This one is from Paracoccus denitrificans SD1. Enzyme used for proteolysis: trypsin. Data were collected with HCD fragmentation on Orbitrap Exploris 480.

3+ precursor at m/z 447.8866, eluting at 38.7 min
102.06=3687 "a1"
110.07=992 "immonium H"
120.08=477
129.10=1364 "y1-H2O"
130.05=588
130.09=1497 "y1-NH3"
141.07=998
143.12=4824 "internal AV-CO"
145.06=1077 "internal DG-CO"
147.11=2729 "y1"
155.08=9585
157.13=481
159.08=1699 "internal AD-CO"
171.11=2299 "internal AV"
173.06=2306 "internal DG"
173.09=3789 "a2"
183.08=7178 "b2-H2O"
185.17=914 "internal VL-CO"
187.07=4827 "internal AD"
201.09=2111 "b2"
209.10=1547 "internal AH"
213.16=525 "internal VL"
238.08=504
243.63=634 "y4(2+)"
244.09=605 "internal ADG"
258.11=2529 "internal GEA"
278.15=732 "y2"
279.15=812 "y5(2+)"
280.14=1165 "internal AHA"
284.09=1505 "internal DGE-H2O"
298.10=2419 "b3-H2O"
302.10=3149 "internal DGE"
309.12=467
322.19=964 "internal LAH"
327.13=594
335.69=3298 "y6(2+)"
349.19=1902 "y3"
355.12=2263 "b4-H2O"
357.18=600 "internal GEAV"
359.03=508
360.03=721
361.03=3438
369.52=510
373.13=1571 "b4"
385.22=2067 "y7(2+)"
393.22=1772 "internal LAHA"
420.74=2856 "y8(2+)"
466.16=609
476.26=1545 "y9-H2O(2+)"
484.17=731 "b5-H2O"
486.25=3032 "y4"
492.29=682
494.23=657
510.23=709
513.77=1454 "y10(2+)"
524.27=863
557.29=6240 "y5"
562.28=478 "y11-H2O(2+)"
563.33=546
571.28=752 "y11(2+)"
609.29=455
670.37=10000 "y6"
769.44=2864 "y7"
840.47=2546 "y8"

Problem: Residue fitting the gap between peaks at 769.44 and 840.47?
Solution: They sit 71.03 apart, and that matches alanine (A) (residue mass 71.04).

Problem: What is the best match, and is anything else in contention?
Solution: EADGEAVLAHAMK (prob. 0.99)

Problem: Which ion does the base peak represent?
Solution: That's y6 at m/z 670.37, in other words the last 6 residues (LAHAMK), charge 1+.

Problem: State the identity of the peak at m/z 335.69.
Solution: Assignment for m/z 335.69: y6(2+), i.e. the last 6 residues (LAHAMK), charge 2+.

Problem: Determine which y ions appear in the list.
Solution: y1, y2, y3, y4, y5, y6, y7, y8, y10 and y11.

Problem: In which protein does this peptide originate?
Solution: NADH-quinone oxidoreductase (Pden_2241, A1B489), residues 454 to 466.